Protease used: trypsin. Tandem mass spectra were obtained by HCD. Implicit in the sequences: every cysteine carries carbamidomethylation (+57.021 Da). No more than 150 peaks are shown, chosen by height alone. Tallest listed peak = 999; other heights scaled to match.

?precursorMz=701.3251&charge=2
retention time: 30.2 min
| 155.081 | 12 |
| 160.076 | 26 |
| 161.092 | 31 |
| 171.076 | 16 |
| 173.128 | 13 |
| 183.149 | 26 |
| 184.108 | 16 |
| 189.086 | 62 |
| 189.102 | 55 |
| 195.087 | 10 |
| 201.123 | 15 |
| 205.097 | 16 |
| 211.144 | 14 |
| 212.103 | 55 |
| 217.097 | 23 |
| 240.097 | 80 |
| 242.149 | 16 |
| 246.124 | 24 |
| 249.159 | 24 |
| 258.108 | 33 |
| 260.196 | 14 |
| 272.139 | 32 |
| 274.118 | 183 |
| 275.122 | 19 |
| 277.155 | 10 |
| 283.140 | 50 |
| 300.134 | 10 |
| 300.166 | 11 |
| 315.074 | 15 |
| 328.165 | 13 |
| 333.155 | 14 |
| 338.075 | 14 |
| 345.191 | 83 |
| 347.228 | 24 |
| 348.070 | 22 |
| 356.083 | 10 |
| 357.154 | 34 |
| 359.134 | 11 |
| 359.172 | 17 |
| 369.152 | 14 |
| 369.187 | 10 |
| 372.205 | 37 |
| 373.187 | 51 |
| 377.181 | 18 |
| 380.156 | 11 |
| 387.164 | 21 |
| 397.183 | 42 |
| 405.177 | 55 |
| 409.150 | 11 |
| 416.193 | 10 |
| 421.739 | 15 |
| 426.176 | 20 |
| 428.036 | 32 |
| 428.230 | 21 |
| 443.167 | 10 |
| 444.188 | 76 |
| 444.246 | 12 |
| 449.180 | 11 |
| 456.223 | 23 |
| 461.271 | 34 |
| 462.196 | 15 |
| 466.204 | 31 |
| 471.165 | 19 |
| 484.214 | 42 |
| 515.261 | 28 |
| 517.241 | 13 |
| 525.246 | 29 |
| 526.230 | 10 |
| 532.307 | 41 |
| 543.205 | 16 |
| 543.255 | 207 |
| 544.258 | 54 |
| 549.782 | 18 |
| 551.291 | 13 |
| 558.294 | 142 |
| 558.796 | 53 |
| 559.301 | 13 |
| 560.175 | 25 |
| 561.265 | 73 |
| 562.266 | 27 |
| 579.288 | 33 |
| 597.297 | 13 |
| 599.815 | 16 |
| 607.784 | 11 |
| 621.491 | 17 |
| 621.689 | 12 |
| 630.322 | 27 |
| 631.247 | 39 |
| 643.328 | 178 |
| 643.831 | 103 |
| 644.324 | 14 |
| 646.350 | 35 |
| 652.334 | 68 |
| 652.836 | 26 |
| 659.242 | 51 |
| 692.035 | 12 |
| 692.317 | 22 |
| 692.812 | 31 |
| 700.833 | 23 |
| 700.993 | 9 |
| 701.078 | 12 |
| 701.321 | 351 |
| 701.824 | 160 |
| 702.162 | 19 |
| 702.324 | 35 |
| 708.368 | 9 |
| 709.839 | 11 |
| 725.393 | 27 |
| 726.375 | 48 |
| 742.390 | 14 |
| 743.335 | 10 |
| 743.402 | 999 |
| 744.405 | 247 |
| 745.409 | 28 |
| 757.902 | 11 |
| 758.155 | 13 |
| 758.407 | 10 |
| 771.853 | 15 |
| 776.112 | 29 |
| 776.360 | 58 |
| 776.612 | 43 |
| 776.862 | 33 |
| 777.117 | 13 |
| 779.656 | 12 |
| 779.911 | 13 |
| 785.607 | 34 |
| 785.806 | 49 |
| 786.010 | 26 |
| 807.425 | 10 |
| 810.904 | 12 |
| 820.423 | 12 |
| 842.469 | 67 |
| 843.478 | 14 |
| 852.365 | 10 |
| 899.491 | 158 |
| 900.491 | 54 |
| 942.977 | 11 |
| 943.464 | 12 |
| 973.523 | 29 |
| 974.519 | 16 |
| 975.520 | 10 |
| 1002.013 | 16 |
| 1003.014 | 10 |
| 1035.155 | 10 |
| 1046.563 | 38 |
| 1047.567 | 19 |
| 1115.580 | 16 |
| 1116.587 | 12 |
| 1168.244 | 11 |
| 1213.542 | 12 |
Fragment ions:
y2+	260.196
y3+	347.228
y4+	461.271
y5+	532.307
y6+	646.350
y7+	743.402
y7++	372.205
y8+	842.469
y8++	421.739
y9+	899.491
y10+	1046.563
b2+	189.086
b3+	356.083
b5+	560.175
b6+	659.242
y4-NH3+	444.246
y7-H2O+	725.393
y7-NH3+	726.375
y11-H3PO4+	1115.580
y11-H3PO4++	558.294
b2-H2O+	171.076
b3-H3PO4+	258.108
b3-H2O+	338.075
b4-H3PO4+	405.177
b5-H3PO4+	462.196
b6-H3PO4+	561.265
a2+	161.092
a6+	631.247
precursor-H3PO4++	652.334
precursor-H2O++	692.317
precursor-NH3++	692.812
precursor++	701.321
int SI-CO	173.128
int PN-CO	184.108
int SI	201.123
int FG	205.097
int PN	212.103
int PNA	283.140
int S[+79.9663]F	315.074
int NANS	387.164
int PNAN	397.183
int S[+79.9663]FGV	471.165
int PNANS	484.214
int PNANSI	597.297
y11-H3PO4++ isotope	558.796
y11-H3PO4++ 2nd isotope	559.301
b6-H3PO4+ isotope	562.266
precursor-H3PO4++ isotope	652.836
precursor++ isotope	701.824
precursor++ 2nd isotope	702.324
y7+ isotope	744.405
y7+ 2nd isotope	745.409
y8+ isotope	843.478
y9+ isotope	900.491
y10+ isotope	1047.567
y11-H3PO4+ isotope	1116.587
Matches: {"STS[+79.9663]FGVPNANSIK": "firm"}
Mods: phosphorylation on S3
Bonds covered: 10 of 12
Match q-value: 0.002
Neutral mass: 1400.636 Da